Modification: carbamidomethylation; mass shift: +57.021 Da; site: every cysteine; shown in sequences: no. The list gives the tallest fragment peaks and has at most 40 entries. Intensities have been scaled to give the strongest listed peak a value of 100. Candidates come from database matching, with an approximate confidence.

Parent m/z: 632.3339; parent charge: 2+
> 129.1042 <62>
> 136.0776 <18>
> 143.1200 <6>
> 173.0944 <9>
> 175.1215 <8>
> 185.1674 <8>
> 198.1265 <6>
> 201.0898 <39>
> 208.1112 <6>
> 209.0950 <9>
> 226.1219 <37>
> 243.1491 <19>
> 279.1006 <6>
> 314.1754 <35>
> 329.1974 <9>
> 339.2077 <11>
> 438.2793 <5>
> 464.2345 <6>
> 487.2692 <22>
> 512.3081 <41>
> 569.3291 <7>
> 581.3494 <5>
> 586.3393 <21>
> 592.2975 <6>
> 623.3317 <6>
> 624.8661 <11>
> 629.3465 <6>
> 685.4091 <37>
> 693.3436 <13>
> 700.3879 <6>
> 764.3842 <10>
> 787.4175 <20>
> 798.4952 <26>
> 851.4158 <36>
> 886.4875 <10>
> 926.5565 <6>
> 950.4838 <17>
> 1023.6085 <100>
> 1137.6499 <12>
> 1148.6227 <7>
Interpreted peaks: y1 175.1215, y4 464.2345, y5 592.2975, y6 693.3436, y7 764.3842, y8 851.4158, y9 950.4838, b2 201.0898, b3 314.1754, y3-CH4SO 329.1974, y6-CH4SO 629.3465, y7-CH4SO 700.3879, y8-CH4SO 787.4175, y9-CH4SO 886.4875, a2 173.0944
Possible identities:
1. AEIVSATQAAM(ox)R: very strong
Molecular formula: C51H90N16O19S | Calculated monoisotopic mass: 1262.6289 Da | Residues whose order the peaks leave open: A1-E2, A9-M11

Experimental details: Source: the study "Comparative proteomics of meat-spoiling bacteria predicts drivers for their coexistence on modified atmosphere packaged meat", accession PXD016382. Recorded for this sample: material: bacterial cells; medium: meat simulation medium; time: exponential growth phase. Proteolytic enzyme: trypsin. Spectra were recorded on Q Exactive HF-X using HCD fragmentation.